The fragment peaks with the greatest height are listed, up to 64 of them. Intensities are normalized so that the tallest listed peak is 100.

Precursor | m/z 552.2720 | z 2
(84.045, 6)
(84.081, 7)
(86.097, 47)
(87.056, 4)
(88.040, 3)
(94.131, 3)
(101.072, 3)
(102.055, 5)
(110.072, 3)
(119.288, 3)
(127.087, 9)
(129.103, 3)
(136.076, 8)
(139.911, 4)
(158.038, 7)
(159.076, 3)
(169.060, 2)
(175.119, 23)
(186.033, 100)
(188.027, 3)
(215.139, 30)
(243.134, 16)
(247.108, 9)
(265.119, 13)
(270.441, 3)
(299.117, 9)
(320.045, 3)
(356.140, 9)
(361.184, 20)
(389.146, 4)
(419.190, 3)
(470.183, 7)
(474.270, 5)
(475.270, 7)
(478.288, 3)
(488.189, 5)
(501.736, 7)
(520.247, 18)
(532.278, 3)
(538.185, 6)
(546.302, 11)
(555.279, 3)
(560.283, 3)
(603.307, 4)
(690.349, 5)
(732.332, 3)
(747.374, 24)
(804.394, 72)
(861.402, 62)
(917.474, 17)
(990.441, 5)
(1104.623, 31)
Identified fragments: y1 175.119 | y3 419.190 | y4 532.278 | y5 603.307 | y6 690.349 | y7 747.374 | y8 804.394 | y9 861.402 | y10 990.441 | b2 243.134 | a2 215.139 | int(SA) 159.076 | immonium E-H2O 84.045 | immonium L/I 86.097 | immonium D 88.040 | immonium E 102.055
Possible sequences:
- LEGGGSALEDR	99%
Modifications: none | Chemical formula: C44H74N14O19 | Precursor mass error: +3.6 ppm | Precursor neutral mass: 1102.529 Da

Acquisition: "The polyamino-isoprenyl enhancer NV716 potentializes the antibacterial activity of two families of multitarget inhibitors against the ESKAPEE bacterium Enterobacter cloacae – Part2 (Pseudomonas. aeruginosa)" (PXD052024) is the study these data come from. Organism of origin: Pseudomonas aeruginosa BWHPSA046. Experimental condition: strain: PAO1; material: total cell lysate; extract: streptavidin enrichment of desthiobiotin-clicked proteins. Digestion: trypsin. Analysis was carried out on Q Exactive Plus. Fragment peaks have been charge-reduced to 1+ wherever their charge could be determined.